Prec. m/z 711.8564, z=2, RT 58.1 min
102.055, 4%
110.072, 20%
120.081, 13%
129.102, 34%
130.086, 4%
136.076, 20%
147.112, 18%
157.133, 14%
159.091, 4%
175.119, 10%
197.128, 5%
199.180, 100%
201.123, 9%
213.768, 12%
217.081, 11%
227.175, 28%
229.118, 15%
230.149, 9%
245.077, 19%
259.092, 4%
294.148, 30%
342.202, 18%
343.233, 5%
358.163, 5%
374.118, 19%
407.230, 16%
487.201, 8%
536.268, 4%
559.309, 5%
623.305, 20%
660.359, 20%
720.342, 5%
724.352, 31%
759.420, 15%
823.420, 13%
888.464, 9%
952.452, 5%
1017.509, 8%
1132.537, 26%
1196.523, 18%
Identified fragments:
147.11: y1 +K
294.15: y2 +M[+15.9949]
407.23: y3 +I
536.27: y4 +E
623.31: y5 +S
724.35: y6 +T
823.42: y7 +V
952.45: y8 +E
1196.52: y10 +DE
227.18: b2 +LL
342.20: b3 +D
129.10: y1-H2O
130.09: y1-NH3
230.15: y2-CH4SO
343.23: y3-CH4SO
559.31: y5-CH4SO
660.36: y6-CH4SO
759.42: y7-CH4SO
888.46: y8-CH4SO
1017.51: y9-CH4SO
1132.54: y10-CH4SO
199.18: a2
201.12: internal VT
217.08: internal SE
229.12: internal LD
245.08: internal DE
259.09: internal EE
358.16: internal LDE
374.12: internal DEE
487.20: internal LDEE
102.06: immonium E
Interpretation: LLDEEVTSEIM[+15.9949]K (very strong)
Molecular formula: C60H103N13O24S
Calculated mass: 1421.6960 Da
Intensity explained: 84%
Cleavages seen: 10 of 11
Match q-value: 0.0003
Organism: Dreissena polymorpha
Measured neutral mass: 1421.698 Da
Order taken from the database: none

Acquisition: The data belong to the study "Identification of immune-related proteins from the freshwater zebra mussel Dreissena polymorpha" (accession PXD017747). This one is from Dreissena polymorpha. Digest: trypsin. Instrument = Q Exactive HF.